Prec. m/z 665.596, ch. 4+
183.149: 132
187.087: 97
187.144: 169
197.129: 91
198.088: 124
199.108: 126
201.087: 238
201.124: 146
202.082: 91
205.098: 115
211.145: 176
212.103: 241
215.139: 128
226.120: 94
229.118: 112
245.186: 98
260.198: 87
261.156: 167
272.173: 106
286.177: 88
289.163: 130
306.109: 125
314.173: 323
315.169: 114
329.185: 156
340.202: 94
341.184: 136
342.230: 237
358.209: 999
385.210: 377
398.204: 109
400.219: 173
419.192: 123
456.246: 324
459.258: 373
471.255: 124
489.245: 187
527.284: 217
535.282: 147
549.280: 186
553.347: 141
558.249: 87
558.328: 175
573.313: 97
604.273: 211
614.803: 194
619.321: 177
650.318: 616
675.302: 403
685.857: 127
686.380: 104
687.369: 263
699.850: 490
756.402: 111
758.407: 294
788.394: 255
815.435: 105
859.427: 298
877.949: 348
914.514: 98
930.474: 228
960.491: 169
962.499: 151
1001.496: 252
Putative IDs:
  YRIADQVNHMAVLWGFAEVTPNK [confident, 99%]
Theoretical neutral mass: 2658.3377 Da; Explained intensity: 39%; Cleavages seen: 15 of 22; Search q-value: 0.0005; Protein match: ATP synthase epsilon chain (atpC, A0A0K2G708); Measured neutral mass: 2658.355 Da
Peaks accounted for: y2 at 261.16; y3-H2O at 340.20; y3-NH3 at 341.18; y3 at 358.21; y4 at 459.26; b9^2+ at 549.28; y5 at 558.33; b10^2+ at 614.80; b5 at 619.32; b11^2+ at 650.32; y6 at 687.37; b12^2+ at 699.85; b13^2+ at 756.40; y7 at 758.41; b15^2+ at 877.95; b8 at 960.49; y9 at 962.50

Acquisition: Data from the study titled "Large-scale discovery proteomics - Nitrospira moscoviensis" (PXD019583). The biological material was derived from Nitrospira moscoviensis. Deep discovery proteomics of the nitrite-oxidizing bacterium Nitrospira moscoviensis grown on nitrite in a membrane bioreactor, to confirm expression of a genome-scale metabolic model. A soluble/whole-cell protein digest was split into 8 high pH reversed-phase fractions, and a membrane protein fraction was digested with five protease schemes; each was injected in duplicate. Experimental condition: strain: M-1; genome: NZ_CP011801.1; material: cells; medium: NOB mineral salts medium with nitrite; setting: membrane bioreactor, steady state; extract: membrane protein fraction (DDM solubilised). The peptides come from proteins digested with trypsin. Recorded on Q Exactive.